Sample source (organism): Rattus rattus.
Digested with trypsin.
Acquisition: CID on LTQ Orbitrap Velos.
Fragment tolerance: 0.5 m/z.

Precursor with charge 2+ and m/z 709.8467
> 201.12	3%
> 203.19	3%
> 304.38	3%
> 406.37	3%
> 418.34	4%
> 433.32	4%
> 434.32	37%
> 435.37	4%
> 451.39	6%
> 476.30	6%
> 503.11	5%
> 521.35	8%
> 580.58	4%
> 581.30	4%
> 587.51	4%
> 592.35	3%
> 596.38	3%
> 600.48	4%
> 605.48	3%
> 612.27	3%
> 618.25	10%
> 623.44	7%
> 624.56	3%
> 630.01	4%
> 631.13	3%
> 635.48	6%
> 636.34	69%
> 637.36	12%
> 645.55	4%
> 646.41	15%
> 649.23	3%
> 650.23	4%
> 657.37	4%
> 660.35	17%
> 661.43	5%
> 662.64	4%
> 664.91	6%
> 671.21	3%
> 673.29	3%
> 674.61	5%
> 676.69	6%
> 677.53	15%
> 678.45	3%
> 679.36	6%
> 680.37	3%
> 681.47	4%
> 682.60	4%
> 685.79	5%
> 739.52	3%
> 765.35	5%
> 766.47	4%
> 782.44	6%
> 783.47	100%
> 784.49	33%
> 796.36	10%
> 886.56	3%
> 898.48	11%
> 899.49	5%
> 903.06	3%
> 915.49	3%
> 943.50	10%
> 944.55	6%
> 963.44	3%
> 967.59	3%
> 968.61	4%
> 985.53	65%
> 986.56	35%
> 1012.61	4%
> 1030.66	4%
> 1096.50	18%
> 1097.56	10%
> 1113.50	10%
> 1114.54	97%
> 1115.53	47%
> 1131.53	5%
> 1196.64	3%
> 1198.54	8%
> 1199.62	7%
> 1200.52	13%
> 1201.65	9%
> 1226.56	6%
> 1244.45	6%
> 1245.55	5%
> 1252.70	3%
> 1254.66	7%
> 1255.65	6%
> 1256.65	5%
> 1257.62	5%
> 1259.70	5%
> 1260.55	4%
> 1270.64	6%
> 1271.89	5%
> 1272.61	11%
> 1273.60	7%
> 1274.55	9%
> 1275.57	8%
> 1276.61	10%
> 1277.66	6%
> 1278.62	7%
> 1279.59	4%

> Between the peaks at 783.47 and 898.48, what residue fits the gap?
It works out to 115.01, which fits aspartate (D) (residue mass 115.03).

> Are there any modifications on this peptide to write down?
Yes, report an iTRAQ 8-plex tag on the N-terminus and carbamidomethylation on C4.

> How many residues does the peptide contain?
9 residues.

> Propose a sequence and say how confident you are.
- (+304.21)-ESDC(+57.02)FSTIR 0.99

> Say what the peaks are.
406.37  a1
434.32  b1
435.37  b1 13C
476.30  y4
521.35  b2
605.48  y5-H2O
618.25  b3-H2O
623.44  y5
624.56  y5 13C
636.34  b3
637.36  b3 13C
765.35  y6-H2O
783.47  y6
784.49  y6 13C
796.36  b4
898.48  y7
899.49  y7 13C
915.49  a5
943.50  b5
944.55  b5 13C
967.59  y8-H2O
985.53  y8
986.56  y8 13C
1113.50  b7-H2O
1131.53  b7
1226.56  b8-H2O

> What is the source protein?
BCLAF1 and THRAP3 family member 3 (Bclaf3, B2GUW9, Rattus norvegicus), residues 328 to 336.